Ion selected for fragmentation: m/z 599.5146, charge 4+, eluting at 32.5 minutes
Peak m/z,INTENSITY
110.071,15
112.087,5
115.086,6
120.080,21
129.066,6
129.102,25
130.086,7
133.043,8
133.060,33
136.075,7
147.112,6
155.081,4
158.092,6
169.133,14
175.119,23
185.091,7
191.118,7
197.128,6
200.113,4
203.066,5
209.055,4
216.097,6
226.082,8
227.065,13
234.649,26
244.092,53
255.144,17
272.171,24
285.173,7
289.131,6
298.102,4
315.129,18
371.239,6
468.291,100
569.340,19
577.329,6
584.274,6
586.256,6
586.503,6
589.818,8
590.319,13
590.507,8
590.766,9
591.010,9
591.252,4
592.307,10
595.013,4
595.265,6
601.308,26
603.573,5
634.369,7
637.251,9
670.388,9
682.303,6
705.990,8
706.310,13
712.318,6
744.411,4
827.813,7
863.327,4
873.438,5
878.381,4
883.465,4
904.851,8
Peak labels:
y1 175.12
y2 272.17
y3 371.24
y4 468.29
y4 2+ 234.65
y5 569.34
y5 2+ 285.17
y6 670.39
b2 244.09
b3 315.13
b7 878.38
b14 2+ 827.81
b15 2+ 863.33
y1-NH3 158.09
y2-NH3 255.14
b2-H2O 226.08
b2-NH3 227.07
b3-NH3 298.10
b16-H2O 2+ 904.85
a2 216.10
precursor-H2O 4+ 595.01
precursor-NH3 4+ 595.27
internal PV-CO 169.13
internal PV 197.13
internal DS 203.07
internal C(cam)K 289.13
imm(R-NH3) 112.09
imm(F) 120.08
imm(C(cam)) 133.04
Leading candidate: DQAFC(cam)KQENEDSSDATTPVPR
Posterior probability: 99%
PTMs: carbamidomethylation on C5
Chemical formula: C97H151N29O40S
Calculated monoisotopic mass: 2394.0394 Da
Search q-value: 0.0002
Source protein: Nuclear factor related to kappa-B-binding protein (NFRKB, Q6P4R8)
Protein positions: 483-503
Species: Homo sapiens
Order not shown by the fragments: D1-Q2, F4-Q7, E8-D14

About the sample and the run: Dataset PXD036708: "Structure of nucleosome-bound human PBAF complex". The sample was obtained from Homo sapiens. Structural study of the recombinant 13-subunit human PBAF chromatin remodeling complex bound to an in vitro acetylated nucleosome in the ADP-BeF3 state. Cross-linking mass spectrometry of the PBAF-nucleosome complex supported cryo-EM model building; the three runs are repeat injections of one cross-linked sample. The sample: strain: Expi293F; material: purified recombinant PBAF complex bound to acetylated nucleosome; treatment: DSS cross-linking with ADP-BeF3. Proteolysis: trypsin. The instrument in this experiment was Q Exactive; ions were fragmented by HCD.